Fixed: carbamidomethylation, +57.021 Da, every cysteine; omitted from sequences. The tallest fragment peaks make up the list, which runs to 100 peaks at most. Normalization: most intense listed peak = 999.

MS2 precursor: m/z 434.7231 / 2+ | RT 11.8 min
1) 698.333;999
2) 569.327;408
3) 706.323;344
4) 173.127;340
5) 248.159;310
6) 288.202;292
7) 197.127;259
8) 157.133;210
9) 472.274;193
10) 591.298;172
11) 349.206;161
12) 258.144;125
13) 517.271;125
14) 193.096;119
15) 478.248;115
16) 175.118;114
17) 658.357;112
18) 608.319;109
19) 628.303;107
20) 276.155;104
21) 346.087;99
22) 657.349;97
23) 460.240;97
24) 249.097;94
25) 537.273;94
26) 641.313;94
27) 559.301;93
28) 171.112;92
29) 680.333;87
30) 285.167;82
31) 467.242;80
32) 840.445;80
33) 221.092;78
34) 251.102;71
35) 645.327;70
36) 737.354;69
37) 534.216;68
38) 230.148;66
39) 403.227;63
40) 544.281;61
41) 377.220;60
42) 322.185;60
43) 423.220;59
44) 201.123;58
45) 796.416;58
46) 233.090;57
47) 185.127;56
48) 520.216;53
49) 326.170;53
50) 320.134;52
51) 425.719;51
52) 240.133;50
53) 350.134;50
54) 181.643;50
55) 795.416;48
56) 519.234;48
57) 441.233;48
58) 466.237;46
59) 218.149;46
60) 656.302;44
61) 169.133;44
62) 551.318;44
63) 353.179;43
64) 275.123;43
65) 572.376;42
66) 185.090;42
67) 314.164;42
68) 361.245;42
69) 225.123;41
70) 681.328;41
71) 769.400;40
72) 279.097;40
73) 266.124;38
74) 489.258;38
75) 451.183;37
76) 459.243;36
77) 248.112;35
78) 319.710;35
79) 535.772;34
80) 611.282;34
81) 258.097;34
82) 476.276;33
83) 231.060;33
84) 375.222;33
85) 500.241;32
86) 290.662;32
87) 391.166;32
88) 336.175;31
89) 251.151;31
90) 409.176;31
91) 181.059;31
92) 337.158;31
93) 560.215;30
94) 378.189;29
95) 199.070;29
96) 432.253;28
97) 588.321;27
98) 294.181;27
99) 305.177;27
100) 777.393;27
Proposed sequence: GLGYETTK
Certainty: very high
PTMs: none; Molecular formula: C38H61N9O14; Calculated mass: 867.4338 Da; Explained intensity: 24%; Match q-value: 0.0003; Order taken from the database: G1-L2, T7-K8
Interpreted peaks:
248.159 y2
349.206 y3
478.248 y4
641.313 y5
698.333 y6
171.112 b2
230.148 y2-H2O
460.240 y4-H2O
425.719 precursor-H2O^2+
350.134 internal-GYE
451.183 internal-GYET

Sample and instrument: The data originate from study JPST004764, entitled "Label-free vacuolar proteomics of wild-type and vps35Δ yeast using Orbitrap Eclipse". Organism: Saccharomyces cerevisiae. Sample details: strain: BY4741; material: isolated vacuoles; genotype: vps35 deletion; time: stationary phase. The protein sample was treated with trypsin for digestion. How were the spectra acquired? On Orbitrap Eclipse, using HCD.